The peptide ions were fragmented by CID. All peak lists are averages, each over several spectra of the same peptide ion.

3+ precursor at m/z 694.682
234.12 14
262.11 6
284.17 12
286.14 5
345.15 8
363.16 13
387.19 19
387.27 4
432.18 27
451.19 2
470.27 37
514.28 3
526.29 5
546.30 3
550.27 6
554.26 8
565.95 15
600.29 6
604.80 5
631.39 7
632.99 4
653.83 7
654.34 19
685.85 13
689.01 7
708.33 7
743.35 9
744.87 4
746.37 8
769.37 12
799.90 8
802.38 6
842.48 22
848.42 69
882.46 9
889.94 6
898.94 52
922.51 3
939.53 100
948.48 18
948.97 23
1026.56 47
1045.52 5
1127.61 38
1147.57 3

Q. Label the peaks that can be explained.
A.
y2	284.17
b3	286.14
b4	387.19
y4	526.29
int(PLAHM)	550.27
y5	654.34
precursor-NH3³⁺	689.01
y12²⁺	743.35
y6	769.37
y13²⁺	799.90
y14²⁺	848.42
y7	882.46
y15-H2O²⁺	889.94
y15²⁺	898.94
y16²⁺	948.48
y16²⁺ iso1	948.97
y8	1045.52

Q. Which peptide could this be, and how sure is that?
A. DAVTPLAHMTYIDQLEHK [very high]

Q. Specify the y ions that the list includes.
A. y2, y4, y5, y6, y7, y8, y12, y13, y14, y15 and y16.

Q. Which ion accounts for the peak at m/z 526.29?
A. m/z: 526.29 | Ion: y4 | Description: the last 4 residues (LEHK), charge 1+